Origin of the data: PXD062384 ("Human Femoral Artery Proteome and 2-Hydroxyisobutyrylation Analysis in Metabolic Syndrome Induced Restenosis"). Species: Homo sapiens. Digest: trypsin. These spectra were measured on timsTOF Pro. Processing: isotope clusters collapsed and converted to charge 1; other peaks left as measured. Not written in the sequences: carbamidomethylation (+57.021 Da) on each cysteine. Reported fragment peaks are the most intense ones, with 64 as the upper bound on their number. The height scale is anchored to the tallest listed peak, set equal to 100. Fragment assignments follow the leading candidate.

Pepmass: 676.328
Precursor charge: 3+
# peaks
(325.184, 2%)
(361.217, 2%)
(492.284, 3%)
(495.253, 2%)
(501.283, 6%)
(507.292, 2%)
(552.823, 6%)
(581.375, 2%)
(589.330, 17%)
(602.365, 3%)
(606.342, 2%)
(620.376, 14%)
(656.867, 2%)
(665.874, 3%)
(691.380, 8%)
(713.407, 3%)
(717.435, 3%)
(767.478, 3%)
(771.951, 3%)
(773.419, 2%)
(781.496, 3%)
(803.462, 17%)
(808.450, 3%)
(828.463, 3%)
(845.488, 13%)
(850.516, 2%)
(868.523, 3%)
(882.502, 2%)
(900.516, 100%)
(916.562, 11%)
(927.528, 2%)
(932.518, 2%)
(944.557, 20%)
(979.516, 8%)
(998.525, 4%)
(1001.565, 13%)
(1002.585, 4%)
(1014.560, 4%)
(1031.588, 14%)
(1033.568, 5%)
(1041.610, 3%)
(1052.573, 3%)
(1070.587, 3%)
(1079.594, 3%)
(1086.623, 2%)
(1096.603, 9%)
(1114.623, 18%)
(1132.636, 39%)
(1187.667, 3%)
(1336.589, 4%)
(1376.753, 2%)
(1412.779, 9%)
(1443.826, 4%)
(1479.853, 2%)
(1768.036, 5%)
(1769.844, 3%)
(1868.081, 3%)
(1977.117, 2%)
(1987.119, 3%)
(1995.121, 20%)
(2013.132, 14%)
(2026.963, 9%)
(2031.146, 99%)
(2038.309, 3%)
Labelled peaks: 691.380 (y7), 1769.844 (y16), 1336.589 (b11), 2026.963 (p)
Peptide matches:
1. AWGPHCEKCPLPGTAAFK 60%
Measured neutral mass: 2025.962 Da